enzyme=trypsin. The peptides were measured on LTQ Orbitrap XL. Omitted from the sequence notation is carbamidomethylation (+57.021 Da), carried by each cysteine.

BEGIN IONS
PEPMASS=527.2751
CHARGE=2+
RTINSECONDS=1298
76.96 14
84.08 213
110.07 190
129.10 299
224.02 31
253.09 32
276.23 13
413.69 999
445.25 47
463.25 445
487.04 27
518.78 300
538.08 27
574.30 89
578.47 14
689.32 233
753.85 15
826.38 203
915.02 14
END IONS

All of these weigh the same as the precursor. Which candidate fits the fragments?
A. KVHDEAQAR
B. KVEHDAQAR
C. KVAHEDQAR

The answer is KVHDEAQAR, option A.

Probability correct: 0.99
Matched peaks: 413.69 y7^2 | 689.32 y6 | 84.08 immonium K-17 | 826.38 y7 | 110.07 immonium H | 574.30 y5 | 445.25 y4 | 253.09 internal HD